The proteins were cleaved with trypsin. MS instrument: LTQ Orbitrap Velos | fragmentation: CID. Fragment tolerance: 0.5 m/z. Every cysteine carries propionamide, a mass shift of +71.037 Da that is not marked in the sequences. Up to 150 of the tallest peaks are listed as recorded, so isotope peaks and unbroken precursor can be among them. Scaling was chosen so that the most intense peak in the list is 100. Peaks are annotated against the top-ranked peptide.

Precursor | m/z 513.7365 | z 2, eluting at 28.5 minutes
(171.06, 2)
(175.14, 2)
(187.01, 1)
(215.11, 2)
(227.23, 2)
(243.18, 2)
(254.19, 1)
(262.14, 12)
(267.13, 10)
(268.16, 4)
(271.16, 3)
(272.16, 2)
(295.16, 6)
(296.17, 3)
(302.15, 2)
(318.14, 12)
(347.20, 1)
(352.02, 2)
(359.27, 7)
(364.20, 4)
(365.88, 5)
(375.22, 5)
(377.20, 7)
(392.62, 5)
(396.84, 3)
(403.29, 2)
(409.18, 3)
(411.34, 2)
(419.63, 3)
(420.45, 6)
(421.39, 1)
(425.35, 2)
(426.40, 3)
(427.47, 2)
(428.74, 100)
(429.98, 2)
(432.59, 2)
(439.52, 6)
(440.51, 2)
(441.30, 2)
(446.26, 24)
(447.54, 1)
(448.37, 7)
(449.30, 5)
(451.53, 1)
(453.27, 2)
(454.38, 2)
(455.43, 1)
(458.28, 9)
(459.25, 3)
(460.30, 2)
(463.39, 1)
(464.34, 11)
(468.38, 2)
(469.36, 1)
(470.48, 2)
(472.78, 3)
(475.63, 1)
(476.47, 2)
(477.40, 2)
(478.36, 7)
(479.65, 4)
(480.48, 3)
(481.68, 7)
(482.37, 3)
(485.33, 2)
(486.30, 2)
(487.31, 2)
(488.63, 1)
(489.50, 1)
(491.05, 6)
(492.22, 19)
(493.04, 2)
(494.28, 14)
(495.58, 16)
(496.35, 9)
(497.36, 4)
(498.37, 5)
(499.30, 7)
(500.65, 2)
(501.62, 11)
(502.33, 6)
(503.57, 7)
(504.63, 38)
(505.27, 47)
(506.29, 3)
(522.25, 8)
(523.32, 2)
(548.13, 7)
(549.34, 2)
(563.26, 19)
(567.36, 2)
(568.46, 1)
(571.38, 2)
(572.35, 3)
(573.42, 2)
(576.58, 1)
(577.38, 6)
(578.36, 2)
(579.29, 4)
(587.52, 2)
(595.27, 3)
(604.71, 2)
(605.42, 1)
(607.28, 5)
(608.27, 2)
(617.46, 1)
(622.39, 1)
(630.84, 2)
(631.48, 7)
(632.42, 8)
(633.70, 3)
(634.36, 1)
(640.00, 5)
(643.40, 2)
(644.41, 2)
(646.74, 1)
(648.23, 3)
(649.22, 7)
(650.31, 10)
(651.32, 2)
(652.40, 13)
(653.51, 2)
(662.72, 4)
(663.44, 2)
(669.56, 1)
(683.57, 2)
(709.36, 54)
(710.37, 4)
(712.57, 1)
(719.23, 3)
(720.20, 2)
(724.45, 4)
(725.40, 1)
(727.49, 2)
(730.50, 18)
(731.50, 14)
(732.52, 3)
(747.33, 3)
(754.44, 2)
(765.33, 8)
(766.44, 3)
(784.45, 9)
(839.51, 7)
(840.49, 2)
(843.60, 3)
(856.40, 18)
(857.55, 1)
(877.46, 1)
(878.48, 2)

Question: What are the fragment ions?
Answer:
171.06  b2+
175.14  y1+
262.14  y2+
318.14  b3+
375.22  b4+
377.20  y3+
428.74  y8++
494.28  a5+
504.63  p-H2O++
505.27  y5+
506.29  y5+ 13C
522.25  b5+
523.32  b5+ 13C
579.29  b6+
650.31  b7+
651.32  b7+ 13C
652.40  y6+
653.51  y6+ 13C
709.36  y7+
710.37  y7+ 13C
747.33  b8-H2O+
765.33  b8+
766.44  b8+ 13C
856.40  y8+
857.55  y8+ 13C

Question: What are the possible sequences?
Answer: GIM[Oxidation]GFGADSR, 99%

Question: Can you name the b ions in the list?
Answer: b2, b3, b4, b5, b6, b7 and b8.

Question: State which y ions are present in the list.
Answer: y1, y2, y3, y5, y6, y7 and y8.

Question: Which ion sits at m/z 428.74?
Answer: The peak at m/z 428.74 is assigned to y8++, which represents the last 8 residues (MGFGADSR), charge 2+.